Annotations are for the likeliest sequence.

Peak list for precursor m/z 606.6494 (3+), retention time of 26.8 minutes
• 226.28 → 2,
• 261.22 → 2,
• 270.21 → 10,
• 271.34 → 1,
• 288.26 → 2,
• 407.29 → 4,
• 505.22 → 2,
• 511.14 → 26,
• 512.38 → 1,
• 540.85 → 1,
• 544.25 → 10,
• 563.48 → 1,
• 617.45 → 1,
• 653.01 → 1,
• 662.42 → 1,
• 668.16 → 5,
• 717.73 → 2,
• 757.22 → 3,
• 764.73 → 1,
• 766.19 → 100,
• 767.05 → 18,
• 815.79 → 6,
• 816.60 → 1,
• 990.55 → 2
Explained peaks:
| m/z | ion |
|---|---|
| 717.73 | y14++ |
| 766.19 | y15++ |
| 511.14 | y15+++ |
| 815.79 | y16++ |
| 270.21 | b3-H2O |
| 544.25 | y16+++ or b12++ |
Candidate: TSVPVTATQGSGHEDVVK[Label:13C(6)], 90%
Modified residues: a heavy SILAC label on K18
Chemical formula: C70[13C]6H126N22O29
Explained intensity: 76%
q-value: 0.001
Order taken from the database: T1-S2, V5-K18

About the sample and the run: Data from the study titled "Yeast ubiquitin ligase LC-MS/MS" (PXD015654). Sampled organism(s): Saccharomyces cerevisiae. Recorded for this sample: material: cells; medium: synthetic complete medium (SILAC light/heavy); time: early logarithmic phase. The protein sample was treated with trypsin for digestion. Spectra were acquired by CID fragmentation; the instrument was LTQ Orbitrap Velos. Expect fragment mass errors of up to 0.5 m/z.